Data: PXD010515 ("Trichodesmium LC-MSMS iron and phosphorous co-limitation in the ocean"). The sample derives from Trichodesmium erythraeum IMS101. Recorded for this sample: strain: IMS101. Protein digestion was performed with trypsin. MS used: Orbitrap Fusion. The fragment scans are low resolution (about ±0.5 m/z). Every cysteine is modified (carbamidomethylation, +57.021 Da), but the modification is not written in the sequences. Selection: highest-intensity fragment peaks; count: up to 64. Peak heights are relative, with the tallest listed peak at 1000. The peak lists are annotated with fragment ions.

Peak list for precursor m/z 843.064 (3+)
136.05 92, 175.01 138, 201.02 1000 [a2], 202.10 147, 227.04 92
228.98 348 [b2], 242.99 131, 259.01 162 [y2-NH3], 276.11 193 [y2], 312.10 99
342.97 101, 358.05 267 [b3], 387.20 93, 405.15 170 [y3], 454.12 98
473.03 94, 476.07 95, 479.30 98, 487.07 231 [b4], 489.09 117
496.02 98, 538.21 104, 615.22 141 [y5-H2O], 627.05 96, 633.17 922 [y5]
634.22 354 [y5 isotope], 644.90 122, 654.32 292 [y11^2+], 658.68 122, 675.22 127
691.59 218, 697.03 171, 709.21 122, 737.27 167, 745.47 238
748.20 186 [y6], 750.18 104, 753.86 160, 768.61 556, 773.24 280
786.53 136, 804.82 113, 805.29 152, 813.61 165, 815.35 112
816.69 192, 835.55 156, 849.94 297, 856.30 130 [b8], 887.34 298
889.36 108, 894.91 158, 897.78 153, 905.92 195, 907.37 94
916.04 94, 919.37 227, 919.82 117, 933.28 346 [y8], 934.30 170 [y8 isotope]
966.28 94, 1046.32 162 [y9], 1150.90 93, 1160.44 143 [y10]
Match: DLEEAQGLHGIGFNLGQDPMEEK
Confidence: high, 99%
Alternatives: none found
Modifications: none; Molecular formula: C108H167N29O39S; Share of listed intensity explained: 43%; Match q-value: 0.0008; From protein: Uncharacterized protein (Tery_3953, Q10XP4); Protein positions: 428-450; Taxon: Trichodesmium erythraeum; Neutral mass: 2526.170 Da